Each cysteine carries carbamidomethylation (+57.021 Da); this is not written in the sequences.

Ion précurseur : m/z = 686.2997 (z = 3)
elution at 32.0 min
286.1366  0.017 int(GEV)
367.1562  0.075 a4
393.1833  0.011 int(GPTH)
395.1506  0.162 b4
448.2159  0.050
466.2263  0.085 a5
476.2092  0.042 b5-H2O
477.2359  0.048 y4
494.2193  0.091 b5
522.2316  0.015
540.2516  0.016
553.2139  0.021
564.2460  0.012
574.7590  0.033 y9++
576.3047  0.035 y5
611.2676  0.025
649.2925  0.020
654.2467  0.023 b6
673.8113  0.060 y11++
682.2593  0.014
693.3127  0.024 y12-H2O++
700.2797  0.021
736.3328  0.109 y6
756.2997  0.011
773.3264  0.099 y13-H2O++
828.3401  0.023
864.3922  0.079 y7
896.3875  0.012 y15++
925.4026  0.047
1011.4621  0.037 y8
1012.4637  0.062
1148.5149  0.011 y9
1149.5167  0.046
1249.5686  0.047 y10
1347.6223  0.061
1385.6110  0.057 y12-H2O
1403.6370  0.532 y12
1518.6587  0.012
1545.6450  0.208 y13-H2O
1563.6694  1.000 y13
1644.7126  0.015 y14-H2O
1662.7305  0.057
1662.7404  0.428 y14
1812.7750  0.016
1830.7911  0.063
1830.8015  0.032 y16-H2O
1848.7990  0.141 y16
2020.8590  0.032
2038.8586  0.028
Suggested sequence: (-17.03)-QPGEVCGPTHFQCVSTNR
Est. probability: 99%
Mods: cyclisation to pyroglutamate on the N-terminus
Formula: C85H129N27O29S2
Theoretical neutral mass: 2055.8891 Da
Error: -5.7 ppm
Share of listed intensity explained: 84%
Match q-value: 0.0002
Source protein: Basement membrane-specific heparan sulfate proteoglycan core protein (Hspg2, Q05793)
Taxon: Mus musculus
Observed mass: 2055.877 Da

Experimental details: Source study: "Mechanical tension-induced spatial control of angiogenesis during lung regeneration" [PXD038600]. The material is from Mus musculus. Sample details: strain: C57BL/6; material: lung; extract: extracellular matrix. The peptides come from proteins digested with trypsin. The data come from Q Exactive HF.